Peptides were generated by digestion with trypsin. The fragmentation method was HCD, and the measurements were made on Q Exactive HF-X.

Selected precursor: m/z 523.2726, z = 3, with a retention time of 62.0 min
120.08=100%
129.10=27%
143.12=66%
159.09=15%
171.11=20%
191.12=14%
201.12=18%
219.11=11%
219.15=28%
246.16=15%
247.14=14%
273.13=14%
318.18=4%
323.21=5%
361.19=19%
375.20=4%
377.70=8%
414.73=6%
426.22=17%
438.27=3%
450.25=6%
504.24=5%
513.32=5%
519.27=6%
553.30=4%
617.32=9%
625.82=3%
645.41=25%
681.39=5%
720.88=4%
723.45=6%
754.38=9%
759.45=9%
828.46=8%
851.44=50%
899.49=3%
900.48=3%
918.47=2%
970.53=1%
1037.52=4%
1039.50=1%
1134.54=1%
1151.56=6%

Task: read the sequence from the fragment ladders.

Given a precursor m/z of 523.2726 and a charge of 3+, the neutral mass equals 1566.796 Da.

y-ion series, C-terminus onward, starting at 19.018 (water plus a proton):
y2 246.16: +227.14 = a gap, perhaps A + R, or L/I + N, or Q + V
y3 375.20: +129.04 = E
y4 504.24: +129.04 = E
y5 617.32: +113.08 = L/I
y6 754.38: +137.06 = H
y7 851.44: +97.06 = P
y8 1037.52: +186.08 = W
y9 1151.56: +114.04 = N
Final y -> MH+: 416.24 = a gap of unknown composition

Beginning at a proton (1.007), read the b ions from the N-terminus:
b2 171.11: +170.10 = a gap, perhaps A + V, or G + L/I
b3 318.18: +147.07 = F

b 318.18 plus y 1151.56 differs from the neutral mass plus two protons by 99.07 = V

Putting the steps together: {170.10}FVNWPHLEE{227.14}. This is not a full sequence. L = Leu or Ile.

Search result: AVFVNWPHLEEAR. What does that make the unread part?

170.10: AV, 170.106 by calculation
227.14: AR, 227.138 by calculation
The whole peptide comes to 1566.794 Da, against 1566.796 measured.

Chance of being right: 99%
Assignments: 120.08 imm(F), 143.12 a2, 851.44 y7, 219.15 internal VF-CO, 171.11 b2, 361.19 internal FVN, 426.22 y7 2+, 246.16 y2, 159.09 imm(W), 247.14 internal VF, 617.32 y5, 754.38 y6, 377.70 y6 2+, 1151.56 y9, 504.24 y4, 1037.52 y8, 318.18 b3, 375.20 y3, 625.82 y10 2+, 1134.54 y9-NH3